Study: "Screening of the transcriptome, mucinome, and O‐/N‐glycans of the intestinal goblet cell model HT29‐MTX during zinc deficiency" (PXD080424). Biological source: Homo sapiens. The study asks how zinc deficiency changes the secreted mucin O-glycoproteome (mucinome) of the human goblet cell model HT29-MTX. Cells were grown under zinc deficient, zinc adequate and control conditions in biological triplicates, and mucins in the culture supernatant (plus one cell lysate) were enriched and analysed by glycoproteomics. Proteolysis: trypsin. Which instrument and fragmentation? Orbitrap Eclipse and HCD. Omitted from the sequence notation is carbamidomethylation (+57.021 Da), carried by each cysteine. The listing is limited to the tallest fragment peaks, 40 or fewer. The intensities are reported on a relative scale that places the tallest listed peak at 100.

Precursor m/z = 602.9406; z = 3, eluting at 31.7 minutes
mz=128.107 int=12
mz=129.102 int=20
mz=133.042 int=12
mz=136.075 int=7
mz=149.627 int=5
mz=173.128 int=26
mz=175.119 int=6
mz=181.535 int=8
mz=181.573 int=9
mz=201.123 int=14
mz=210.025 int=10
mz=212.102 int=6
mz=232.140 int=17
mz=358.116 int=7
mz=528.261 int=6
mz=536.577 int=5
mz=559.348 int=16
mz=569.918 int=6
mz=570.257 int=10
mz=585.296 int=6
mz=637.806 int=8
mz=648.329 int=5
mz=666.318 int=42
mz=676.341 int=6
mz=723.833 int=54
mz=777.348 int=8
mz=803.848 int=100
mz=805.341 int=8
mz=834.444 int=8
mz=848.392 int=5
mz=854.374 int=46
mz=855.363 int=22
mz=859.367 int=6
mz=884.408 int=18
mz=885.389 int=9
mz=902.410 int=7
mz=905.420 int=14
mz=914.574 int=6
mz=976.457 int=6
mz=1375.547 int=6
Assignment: VTCDGAYRPVCAQD[Dehydrated]GR - fairly high, 85%
PTMs: dehydration on D14 | Molecular formula: C73H115N25O25S2 | Calculated monoisotopic mass: 1805.7937 Da | Backbone bonds with an ion: 8 of 15 | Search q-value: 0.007 | Precursor neutral mass: 1805.800 Da | Order not shown by the fragments: A6-R8, P9-D14
Assigned peaks: [(133.042, "immonium C(cam)"), (136.075, "immonium Y"), (173.128, "a2"), (175.119, "y1"), (201.123, "b2"), (232.140, "y2"), (569.918, "y15^3"), (570.257, "y15^3 M+1"), (637.806, "y11^2"), (666.318, "y12^2"), (723.833, "y13^2"), (803.848, "y14^2"), (854.374, "y15^2"), (884.408, "y8")]